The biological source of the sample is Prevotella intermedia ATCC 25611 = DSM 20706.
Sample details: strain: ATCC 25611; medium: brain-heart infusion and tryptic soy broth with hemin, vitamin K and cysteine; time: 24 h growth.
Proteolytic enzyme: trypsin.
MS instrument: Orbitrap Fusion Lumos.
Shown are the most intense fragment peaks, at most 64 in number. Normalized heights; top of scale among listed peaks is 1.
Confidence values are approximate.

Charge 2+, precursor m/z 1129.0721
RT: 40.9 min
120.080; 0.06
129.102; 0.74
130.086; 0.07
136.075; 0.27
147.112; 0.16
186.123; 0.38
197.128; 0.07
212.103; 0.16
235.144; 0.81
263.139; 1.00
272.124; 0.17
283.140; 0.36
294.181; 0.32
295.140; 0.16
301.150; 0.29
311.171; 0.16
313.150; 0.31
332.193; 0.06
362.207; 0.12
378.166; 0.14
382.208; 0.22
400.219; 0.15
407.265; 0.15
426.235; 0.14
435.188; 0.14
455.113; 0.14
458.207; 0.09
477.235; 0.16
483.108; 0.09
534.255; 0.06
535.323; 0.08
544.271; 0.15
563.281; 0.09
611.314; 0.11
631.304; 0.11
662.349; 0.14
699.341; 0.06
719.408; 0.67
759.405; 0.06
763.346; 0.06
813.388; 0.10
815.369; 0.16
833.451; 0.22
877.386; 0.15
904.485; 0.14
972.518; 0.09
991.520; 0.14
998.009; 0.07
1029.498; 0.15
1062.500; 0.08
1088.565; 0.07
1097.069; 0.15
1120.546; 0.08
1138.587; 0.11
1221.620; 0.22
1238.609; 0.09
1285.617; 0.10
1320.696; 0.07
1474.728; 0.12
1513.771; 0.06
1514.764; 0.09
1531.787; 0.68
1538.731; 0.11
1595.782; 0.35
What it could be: {"VYVDGKPNVM[Oxidation]FSANPSQIFK": "99%"}
PTMs: oxidation on M10; Precursor error: +2.1 ppm; Intensity explained: 83%; Cleavages seen: 16 of 19
Fragment assignments: 120.080 imm F, 129.102 y1-H2O, 130.086 y1-NH3, 136.075 imm Y, 147.112 y1, 186.123 internal GK, 212.103 internal PN, 235.144 a2, 263.139 b2, 272.124 internal VDG, 283.140 internal ANP, 294.181 y2, 295.140 internal PSQ-H2O, 301.150 internal DGK, 311.171 internal PNV, 313.150 internal PSQ, 362.207 b3, 378.166 internal YVD, 400.219 internal VDGK, 407.265 y3, 426.235 internal PSQI, 435.188 internal YVDG, 458.207 internal PNVM[Oxidation], 477.235 b4, 534.255 b5, 535.323 y4, 662.349 b6, 719.408 y6, 759.405 b7, 833.451 y7, 904.485 y8, 972.518 b9, 991.520 y9, 998.009 y18++, 1097.069 precursor-CH4SO++, 1120.546 precursor-NH3++, 1138.587 y10, 1221.620 y11-CH4SO, 1285.617 y11, 1320.696 y12-CH4SO, 1474.728 b14-CH4SO, 1531.787 y14-CH4SO, 1538.731 b14, 1595.782 y14